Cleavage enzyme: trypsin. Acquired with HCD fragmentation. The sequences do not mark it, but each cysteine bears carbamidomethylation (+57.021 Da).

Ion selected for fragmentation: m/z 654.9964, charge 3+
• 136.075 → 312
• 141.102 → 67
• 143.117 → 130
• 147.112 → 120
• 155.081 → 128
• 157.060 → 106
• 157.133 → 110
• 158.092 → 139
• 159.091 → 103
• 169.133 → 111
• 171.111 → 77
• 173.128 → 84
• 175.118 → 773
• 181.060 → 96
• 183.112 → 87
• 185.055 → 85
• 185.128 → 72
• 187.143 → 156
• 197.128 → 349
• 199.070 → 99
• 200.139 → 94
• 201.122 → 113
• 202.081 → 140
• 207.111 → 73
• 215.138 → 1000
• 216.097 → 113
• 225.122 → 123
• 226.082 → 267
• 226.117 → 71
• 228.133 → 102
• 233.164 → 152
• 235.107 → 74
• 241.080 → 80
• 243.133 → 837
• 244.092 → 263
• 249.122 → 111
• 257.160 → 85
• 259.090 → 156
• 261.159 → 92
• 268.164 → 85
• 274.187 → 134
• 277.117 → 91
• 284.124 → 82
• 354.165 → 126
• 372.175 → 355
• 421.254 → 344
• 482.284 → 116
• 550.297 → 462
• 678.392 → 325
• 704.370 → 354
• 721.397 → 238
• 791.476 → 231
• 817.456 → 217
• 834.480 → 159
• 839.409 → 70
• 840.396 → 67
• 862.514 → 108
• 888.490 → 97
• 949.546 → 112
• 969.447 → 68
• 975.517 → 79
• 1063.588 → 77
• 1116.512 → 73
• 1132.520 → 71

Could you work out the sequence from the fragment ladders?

For precursor m/z 654.9964 and charge 3+: neutral mass 1961.967 Da.

y series, reading in from the C-terminus, initial value water plus a proton (19.018):
y1 175.118: +156.100 = R
y2 274.187: +99.069 = V
y3 421.254: +147.067 = F
y4 550.297: +129.043 = E
y5 678.392: +128.095 = K
y6 791.476: +113.084 = L/I
y7 862.514: +71.038 = A
y8 949.546: +87.032 = S
y9 1063.588: +114.042 = N
From the final y ion to the whole peptide (MH+): 899.39 = an unread stretch

From the N-terminus, the b series, with one proton (1.007) as its origin:
b2 243.133: +242.126 = a gap, perhaps E + L/I, or K + N
b3 372.175: +129.042 = E

From b 372.175, y 1063.588 and the neutral mass: 528.22 = an unread stretch

These steps get as far as (242.126 Da)E(528.22 Da)NSALKEFVR, leaving the gaps open. L stands for leucine or isoleucine, which have the same mass.

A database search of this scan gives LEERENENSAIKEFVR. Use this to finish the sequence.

LE accounts for the 242.126 gap (calc. 242.127).
RENE accounts for the 528.22 gap (calc. 528.229).
Its calculated mass is 1961.981 Da, and the precursor gives 1961.967.

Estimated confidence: 90%
Annotation:
175.118: y1
274.187: y2
421.254: y3
550.297: y4
678.392: y5
791.476: y6
862.514: y7
949.546: y8
1063.588: y9
243.133: b2
372.175: b3
158.092: y1-NH3
257.160: y2-NH3
225.122: b2-H2O
354.165: b3-H2O
215.138: a2
157.133: internal AI-CO
185.128: internal AI
202.081: internal NS
216.097: internal EN-CO
226.082: internal EN-H2O
241.080: internal EE-H2O
244.092: internal EN
249.122: internal EF-CO
259.090: internal EE
277.117: internal EF